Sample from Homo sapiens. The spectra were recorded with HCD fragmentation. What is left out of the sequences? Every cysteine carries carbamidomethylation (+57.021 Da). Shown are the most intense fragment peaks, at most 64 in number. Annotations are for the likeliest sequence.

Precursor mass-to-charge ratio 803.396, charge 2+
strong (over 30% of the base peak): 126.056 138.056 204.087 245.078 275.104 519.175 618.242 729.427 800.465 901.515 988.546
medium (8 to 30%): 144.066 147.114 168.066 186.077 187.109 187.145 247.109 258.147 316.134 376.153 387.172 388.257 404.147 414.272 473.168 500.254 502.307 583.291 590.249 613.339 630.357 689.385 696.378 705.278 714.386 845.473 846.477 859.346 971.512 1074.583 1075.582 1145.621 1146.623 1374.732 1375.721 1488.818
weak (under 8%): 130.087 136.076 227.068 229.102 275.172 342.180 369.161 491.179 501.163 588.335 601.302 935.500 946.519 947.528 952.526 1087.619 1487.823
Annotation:
- 519.175: b4
- 988.546: y9
- 729.427: y6
- 245.078: internal-ED
- 901.515: y8
- 275.104: b2
- 800.465: y7
- 618.242: b5
- 404.147: b3
- 630.357: y5
- 247.109: a2
- 590.249: a5
- 613.339: y5-NH3
- 258.147: y2-NH3
- 859.346: b8-H2O
- 376.153: a3
- 971.512: y9-NH3
- 147.114: y1
- 388.257: y3
- 187.109: internal-VS
- 705.278: b6
- 136.076: imm(Y)
- 491.179: a4
- 501.163: b4-H2O
- 227.068: internal-ED-H2O
- 275.172: y2
- 342.180: internal-VQN
- 1087.619: y10
- 130.087: y1-NH3
Ranking:
1. [Gln->pyro-Glu]-QYEDVSTAVQNLQK 99%
Mods: cyclisation to pyroglutamate on the N-terminus; Elemental formula: C69H108N18O26; Backbone bonds with an ion: 11 of 13; Protein: Vacuolar protein sorting-associated protein VTA1 homolog (VTA1, Q9NP79); Taxon: Homo sapiens; Measured neutral mass: 1604.777 Da; Order taken from the database: Q1-Y2, Q10-N11